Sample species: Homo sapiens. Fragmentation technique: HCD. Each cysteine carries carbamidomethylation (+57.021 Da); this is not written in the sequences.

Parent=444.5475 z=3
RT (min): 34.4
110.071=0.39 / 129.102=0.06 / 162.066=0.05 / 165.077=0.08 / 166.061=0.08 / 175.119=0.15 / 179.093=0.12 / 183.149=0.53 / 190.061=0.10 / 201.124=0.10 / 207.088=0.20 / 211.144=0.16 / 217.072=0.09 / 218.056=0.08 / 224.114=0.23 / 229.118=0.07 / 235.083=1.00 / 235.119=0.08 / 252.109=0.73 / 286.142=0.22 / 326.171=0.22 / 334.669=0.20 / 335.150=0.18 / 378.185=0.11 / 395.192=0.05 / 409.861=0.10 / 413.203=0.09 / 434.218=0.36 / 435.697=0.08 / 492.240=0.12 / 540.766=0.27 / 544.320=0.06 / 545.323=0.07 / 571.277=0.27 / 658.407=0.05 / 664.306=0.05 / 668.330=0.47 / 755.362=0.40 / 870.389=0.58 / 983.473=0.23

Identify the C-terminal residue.
Arginine (R)

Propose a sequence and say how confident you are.
- NHPLDSPHVCR (secure, 99%)

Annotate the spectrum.
235.083 is b2-NH3; 252.109 is b2; 870.389 is y7; 183.149 is int PL-CO; 668.330 is y5; 755.362 is y6; 110.071 is H immonium; 434.218 is y3; 540.766 is y9++; 571.277 is y4; 224.114 is a2; 983.473 is y8; 326.171 is int PLD; 286.142 is y4++; 334.669 is y5++; 335.150 is y2; 211.144 is int PL; 175.119 is y1; 492.240 is y8++; 378.185 is y6++; 201.124 is int LD-CO; 413.203 is int PLDS; 235.119 is int HP; 435.697 is y7++; 229.118 is int LD; 664.306 is b6